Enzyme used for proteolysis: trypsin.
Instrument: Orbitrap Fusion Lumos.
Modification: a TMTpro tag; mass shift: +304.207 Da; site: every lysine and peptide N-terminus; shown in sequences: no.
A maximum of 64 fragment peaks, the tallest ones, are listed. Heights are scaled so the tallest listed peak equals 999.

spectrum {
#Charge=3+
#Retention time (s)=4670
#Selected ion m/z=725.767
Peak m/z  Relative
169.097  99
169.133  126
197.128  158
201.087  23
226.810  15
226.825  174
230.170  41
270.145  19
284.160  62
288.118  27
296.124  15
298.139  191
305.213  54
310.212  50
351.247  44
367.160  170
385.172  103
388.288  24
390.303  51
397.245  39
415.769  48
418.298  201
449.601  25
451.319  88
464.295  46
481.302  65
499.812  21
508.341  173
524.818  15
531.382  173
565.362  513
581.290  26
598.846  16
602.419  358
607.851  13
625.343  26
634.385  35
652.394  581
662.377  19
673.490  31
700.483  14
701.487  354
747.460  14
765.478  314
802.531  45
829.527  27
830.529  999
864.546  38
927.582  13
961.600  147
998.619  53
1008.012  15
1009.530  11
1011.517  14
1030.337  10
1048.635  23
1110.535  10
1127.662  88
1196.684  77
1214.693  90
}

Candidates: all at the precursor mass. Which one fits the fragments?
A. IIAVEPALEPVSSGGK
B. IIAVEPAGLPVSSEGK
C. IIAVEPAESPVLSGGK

Answer: C

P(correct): 99%
Ions assigned: 169.097 int. PA; 169.133 int. PV-CO; 197.128 int. PV; 201.087 int. AE; 284.160 int. SPV; 288.118 int. AES; 298.139 int. EPA; 305.213 tag ion; 310.212 int. PVL; 385.172 int. PAES; 390.303 a1; 397.245 int. SPVL; 418.298 b1; 451.319 y1; 481.302 y7(2+); 508.341 y2; 524.818 y8(2+); 531.382 b2; 565.362 y3; 581.290 int. PAESPV; 602.419 b3; 634.385 y4-H2O; 652.394 y4; 673.490 a4; 701.487 b4; 747.460 y5-H2O; 765.478 y5; 802.531 a5; 830.529 b5; 864.546 y6; 927.582 b6; 961.600 y7; 998.619 b7; 1048.635 y8; 1127.662 b8; 1196.684 b9-H2O; 1214.693 b9